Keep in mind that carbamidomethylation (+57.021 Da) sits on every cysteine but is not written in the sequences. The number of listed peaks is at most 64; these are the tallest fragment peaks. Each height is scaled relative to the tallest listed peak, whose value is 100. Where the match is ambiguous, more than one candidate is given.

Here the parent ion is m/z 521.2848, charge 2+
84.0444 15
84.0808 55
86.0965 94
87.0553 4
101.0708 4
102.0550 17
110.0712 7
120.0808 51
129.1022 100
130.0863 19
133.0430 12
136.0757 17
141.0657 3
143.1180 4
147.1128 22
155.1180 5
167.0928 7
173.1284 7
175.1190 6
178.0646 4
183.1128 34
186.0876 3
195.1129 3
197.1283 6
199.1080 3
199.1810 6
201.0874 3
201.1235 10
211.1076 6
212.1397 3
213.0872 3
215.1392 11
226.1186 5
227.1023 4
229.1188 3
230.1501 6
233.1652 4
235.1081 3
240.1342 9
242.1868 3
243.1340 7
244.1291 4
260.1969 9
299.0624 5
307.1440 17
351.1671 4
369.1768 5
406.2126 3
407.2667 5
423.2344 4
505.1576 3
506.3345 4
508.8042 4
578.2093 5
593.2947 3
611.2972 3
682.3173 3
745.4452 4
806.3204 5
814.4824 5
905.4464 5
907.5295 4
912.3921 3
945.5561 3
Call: not identified
Precursor neutral mass: 1040.555 Da

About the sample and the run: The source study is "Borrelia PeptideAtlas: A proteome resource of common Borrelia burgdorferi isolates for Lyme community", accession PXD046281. The sample under study is from Borreliella burgdorferi. Sample details: run type: fraction series; strain: B31-5A4; extract: total proteome, high pH reversed-phase fractionation; fraction: fraction 5.